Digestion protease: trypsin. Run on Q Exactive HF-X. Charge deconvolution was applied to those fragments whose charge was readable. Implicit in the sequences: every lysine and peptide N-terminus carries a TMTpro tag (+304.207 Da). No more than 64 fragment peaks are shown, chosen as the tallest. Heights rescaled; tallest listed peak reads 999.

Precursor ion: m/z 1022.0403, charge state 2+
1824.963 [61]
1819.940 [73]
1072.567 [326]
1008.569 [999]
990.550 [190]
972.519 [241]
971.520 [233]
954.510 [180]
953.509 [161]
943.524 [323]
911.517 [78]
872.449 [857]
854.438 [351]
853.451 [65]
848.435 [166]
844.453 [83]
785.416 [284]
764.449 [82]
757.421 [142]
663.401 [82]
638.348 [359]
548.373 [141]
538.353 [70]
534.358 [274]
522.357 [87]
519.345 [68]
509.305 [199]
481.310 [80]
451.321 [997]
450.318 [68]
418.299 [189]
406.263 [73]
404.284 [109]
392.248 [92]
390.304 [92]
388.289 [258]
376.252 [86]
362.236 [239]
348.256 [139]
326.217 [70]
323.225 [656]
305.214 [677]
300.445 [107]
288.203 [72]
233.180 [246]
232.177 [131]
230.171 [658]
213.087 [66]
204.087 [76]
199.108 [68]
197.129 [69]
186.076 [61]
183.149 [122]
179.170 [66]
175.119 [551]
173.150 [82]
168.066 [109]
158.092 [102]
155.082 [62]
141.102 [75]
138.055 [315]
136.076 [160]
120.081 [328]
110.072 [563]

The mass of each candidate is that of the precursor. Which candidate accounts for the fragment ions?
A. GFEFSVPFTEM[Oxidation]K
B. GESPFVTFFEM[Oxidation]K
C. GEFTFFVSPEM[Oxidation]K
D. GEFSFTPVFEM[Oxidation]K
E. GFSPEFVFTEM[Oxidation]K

Answer: A
b and y ion matches: 8 for A, 2 for B, 3 for C, 4 for D and 3 for E.

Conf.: near certain, 99%
Annotated peaks: y1 451.321, y6 1072.567, b1 362.236, b2 509.305, b3 638.348, b4 785.416, b5 872.449, b6 971.520, y2-CH4SO 534.358, y3-CH4SO 663.401, y4-CH4SO 764.449, y5-CH4SO 911.517, y6-CH4SO 1008.569, b5-H2O 854.438, b6-H2O 953.509, a2 481.310, a4 757.421, a5 844.453, a6 943.524, Imm-F 120.081, intact tag 305.214, b6-H2O M+1 954.510, b6 M+1 972.519